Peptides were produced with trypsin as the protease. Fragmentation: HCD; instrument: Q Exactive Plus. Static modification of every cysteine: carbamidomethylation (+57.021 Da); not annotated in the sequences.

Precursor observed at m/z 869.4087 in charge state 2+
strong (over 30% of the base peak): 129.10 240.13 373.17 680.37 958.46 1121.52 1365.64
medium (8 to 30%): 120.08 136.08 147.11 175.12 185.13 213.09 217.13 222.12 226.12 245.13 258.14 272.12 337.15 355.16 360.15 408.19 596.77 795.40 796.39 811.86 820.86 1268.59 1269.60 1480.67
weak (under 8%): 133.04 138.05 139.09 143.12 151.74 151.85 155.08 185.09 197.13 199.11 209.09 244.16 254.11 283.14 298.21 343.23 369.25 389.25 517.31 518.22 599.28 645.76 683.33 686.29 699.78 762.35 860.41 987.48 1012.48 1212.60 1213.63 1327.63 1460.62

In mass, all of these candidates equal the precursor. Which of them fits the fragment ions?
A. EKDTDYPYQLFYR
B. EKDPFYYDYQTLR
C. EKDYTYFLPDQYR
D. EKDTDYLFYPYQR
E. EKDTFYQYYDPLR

Pick B, EKDPFYYDYQTLR. In terms of matched b and y ions, the counts are 6 for A, 13 for B, 6 for C, 7 for D and 6 for E.

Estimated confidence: confident
Annotation:
  120.08 imm F
  136.08 imm Y
  175.12 y1
  185.09 int DP-28
  213.09 int DP
  217.13 int PF-28
  240.13 b2-18
  245.13 int PF
  258.14 b2
  355.16 b3-18
  360.15 int DPF
  373.17 b3
  389.25 y3
  408.19 int PFY
  517.31 y4
  599.28 b5-18
  680.37 y5
  683.33 y10(2+)
  686.29 int PFYYD
  762.35 b6-18
  795.40 y6
  860.41 precursor-18(2+)
  958.46 y7
  1121.52 y8
  1268.59 y9
  1269.60 y9 M+1
  1365.64 y10
  1480.67 y11